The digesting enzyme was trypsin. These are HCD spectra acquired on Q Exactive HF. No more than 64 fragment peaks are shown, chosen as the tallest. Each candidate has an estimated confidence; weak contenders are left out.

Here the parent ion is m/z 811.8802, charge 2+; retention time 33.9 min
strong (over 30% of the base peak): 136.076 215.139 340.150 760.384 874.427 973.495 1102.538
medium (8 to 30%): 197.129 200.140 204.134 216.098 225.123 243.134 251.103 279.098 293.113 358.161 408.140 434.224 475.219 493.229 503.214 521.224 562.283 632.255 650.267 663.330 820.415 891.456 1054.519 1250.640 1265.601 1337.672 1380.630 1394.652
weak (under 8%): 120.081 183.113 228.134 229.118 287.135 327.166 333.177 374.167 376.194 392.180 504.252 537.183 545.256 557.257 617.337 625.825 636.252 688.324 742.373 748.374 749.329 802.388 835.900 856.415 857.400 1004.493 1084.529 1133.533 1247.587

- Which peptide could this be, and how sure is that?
    ELDYEVNPTQTEGK (confidence 99%)

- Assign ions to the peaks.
  136.076 immonium Y, 204.134 y2, 215.139 a2, 225.123 b2-H2O, 229.118 int. LD, 243.134 b2, 251.103 int. DY-CO, 279.098 int. DY, 293.113 int. YE, 327.166 int. PTQ, 333.177 y3, 340.150 b3-H2O, 358.161 b3, 392.180 int. LDY, 408.140 int. DYE, 434.224 y4, 493.229 a4, 503.214 b4-H2O, 521.224 b4, 545.256 y5-NH3, 557.257 int. PTQTE, 562.283 y5, 632.255 b5-H2O, 650.267 b5, 663.330 y6, 742.373 y7-H2O, 749.329 b6, 760.384 y7, 856.415 y8-H2O, 857.400 y8-NH3, 874.427 y8, 973.495 y9, 1084.529 y10-H2O, 1102.538 y10, 1247.587 y11-H2O, 1265.601 y11, 1380.630 y12
Apparently also in the isolation window: NTASPVYAGSTAESLR/2 at m/z 812.40, with 216.098 b2, 287.135 b3, 374.167 b4, 820.415 y8, 891.456 y9, 1054.519 y10, 1250.640 y12, 1337.672 y13